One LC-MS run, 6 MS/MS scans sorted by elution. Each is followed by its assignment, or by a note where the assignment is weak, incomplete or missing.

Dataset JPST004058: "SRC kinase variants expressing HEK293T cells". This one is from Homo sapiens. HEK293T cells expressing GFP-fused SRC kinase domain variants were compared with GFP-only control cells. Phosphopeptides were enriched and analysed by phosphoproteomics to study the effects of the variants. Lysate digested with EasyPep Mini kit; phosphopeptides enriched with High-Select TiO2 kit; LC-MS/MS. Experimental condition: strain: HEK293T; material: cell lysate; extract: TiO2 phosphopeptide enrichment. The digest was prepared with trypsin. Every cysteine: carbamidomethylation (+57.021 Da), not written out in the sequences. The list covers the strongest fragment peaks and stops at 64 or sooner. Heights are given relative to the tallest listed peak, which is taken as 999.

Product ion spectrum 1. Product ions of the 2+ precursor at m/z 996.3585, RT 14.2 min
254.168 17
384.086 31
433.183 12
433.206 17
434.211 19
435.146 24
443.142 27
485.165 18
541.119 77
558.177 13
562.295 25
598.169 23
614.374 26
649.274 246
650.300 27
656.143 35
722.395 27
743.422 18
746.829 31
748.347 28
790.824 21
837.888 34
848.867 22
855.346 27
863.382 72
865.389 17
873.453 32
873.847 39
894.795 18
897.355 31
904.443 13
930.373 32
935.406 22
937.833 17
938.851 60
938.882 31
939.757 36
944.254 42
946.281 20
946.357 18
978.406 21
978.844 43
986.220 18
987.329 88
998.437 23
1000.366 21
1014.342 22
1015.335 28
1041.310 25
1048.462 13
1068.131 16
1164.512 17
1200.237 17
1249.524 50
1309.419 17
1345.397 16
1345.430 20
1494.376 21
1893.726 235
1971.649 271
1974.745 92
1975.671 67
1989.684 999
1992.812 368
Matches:
1) ASCAEET(ph)DGGVEGEEEDK 50%
2) AS(ph)CAEETDGGVEGEEEDK 10%
3) other 40%
The peaks do not settle the modification site.
Neutral mass: 1990.702 Da
Peak annotations, assuming the first:
- 649.274: y5
- 944.254: b8
- 1048.462: y10

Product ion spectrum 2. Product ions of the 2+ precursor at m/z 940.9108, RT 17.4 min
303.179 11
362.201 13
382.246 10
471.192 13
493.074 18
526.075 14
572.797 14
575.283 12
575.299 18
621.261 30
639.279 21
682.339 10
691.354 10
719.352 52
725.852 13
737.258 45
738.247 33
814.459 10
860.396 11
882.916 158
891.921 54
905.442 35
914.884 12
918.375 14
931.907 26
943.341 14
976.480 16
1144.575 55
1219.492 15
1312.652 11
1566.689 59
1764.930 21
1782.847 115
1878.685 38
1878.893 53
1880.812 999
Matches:
1) GDAASS(ph)PAPAASVGSSQGGAR 90%
2) GDAAS(ph)SPAPAASVGSSQGGAR 5%
The peaks do not settle the modification site.
Calculated monoisotopic mass: 1879.8061 Da; Precursor error: +0.5 ppm; Neutral mass: 1879.807 Da
Peak annotations, assuming the first:
- 303.179: y3
- 471.192: b6-H3PO4
- 572.797: y13 2+
- 575.283: y6
- 639.279: b8-H3PO4
- 691.354: y16-H3PO4 2+
- 719.352: y8
- 737.258: b8
- 891.921: p-H3PO4 2+
- 905.442: y10
- 931.907: p-H2O 2+
- 976.480: y11
- 1144.575: y13
- 1219.492: b14
- 1312.652: y15
- 1566.689: y17
- 1880.812: p

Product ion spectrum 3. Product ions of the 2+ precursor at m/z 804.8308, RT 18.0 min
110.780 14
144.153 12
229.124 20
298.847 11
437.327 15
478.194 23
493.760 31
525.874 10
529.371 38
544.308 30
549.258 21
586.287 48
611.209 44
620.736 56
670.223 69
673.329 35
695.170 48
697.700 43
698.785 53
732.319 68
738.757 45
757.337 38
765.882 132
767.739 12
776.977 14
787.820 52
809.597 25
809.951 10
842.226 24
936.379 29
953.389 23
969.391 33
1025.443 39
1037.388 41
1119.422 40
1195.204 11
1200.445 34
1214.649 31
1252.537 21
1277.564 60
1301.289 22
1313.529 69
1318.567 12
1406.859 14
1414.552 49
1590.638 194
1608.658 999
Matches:
1) GHTLYTSDY(ph)TNEK 80%
2) GHTLYTS(ph)DYTNEK 5%
3) other 15%
The peaks do not settle the modification site.
Neutral mass: 1607.647 Da
Peak annotations, assuming the first:
- 673.329: b6
- 698.785: y11-H2O 2+
- 1037.388: y8
- 1200.445: y9
- 1313.529: y10
- 1608.658: p

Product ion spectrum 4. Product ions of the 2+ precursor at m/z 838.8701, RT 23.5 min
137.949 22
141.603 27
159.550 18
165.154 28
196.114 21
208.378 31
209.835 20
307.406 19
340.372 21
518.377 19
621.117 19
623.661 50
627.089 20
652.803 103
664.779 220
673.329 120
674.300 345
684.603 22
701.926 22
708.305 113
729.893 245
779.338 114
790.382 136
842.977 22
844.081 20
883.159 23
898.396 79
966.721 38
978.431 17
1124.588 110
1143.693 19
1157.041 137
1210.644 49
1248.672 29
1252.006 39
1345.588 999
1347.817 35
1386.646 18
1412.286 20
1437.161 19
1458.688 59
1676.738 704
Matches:
1) M(ox)ALPPQEDATAS(ph)PPR 85%
2) M(ox)ALPPQEDAT(ph)ASPPR 5%
The peaks do not settle the modification site.
Calculated monoisotopic mass: 1675.7277 Da; Precursor error: -1.2 ppm; Neutral mass: 1675.726 Da
Peak annotations, assuming the first:
- 664.779: y12-NH3 2+
- 708.305: y6
- 779.338: y7
- 898.396: b8
- 1345.588: y12
- 1458.688: y13
- 1676.738: p

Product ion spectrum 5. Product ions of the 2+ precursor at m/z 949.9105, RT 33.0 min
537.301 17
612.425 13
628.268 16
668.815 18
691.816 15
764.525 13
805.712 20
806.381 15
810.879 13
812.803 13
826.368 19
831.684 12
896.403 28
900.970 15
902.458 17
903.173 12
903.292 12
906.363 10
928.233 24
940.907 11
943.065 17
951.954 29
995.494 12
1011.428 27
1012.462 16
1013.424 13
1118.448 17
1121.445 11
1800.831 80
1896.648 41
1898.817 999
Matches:
1) (pyro)-QPSKLDEDDS(ph)CSLLTK 40%
2) (pyro)-QPSKLDEDDSCS(ph)LLTK 35%
3) (pyro)-QPSKLDEDDSCSLLT(ph)K 15%
The peaks do not settle the modification site.
Neutral mass: 1897.806 Da
Peak annotations, assuming the first:
- 537.301: b5
- 896.403: b8
- 940.907: p-H2O 2+
- 1011.428: b9
- 1118.448: y9
- 1898.817: p

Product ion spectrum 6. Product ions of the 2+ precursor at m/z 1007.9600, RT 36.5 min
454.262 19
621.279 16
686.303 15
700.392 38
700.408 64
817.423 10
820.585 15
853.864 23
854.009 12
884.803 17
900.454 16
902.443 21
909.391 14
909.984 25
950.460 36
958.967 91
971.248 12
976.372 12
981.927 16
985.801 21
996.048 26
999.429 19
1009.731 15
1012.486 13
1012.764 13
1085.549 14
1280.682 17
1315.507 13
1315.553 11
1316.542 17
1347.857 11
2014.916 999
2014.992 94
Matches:
1) IKTEPSS(ph)PLS(ph)DPSDIIR 20%
2) IKTEPS(ph)S(ph)PLSDPSDIIR 10%
3) IKTEPS(ph)SPLS(ph)DPSDIIR 10%
4) IKT(ph)EPSSPLS(ph)DPSDIIR 5%
5) other 55%
The peaks do not settle the modification site.
Neutral mass: 2013.905 Da
Peak annotations, assuming the first:
- 454.262: b4-H2O
- 700.392: y6
- 902.443: y16-H3PO4 2+
- 958.967: p-H3PO4 2+
- 999.429: p-NH3 2+
- 1315.507: b11
- 2014.916: p